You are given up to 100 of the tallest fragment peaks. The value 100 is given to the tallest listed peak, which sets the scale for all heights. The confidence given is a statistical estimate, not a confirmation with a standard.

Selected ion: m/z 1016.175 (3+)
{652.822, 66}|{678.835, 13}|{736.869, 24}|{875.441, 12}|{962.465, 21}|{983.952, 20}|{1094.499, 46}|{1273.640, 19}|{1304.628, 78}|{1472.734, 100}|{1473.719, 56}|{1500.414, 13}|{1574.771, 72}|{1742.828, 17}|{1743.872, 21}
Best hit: RYLAQQDSPTITAEPAPIGSTTGSAAATDR
Chance of being right: 60%
Lower-ranked matches: none of these - 40%
Observed mass: 3045.503 Da
Interpreted peaks: y14++ at 652.822, b12-H2O++ at 678.835, y16++ at 736.869, b7+ at 875.441, b8+ at 962.465, y12+ at 1094.499, b11+ at 1273.640, y14+ at 1304.628, y16+ at 1472.734, b14+ at 1574.771

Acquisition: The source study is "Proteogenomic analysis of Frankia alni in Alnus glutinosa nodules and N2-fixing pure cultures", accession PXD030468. Organism(s): Frankia alni. Sample conditions: strain: ACN14a. Protein cleavage by trypsin. Data were collected on Q Exactive HF.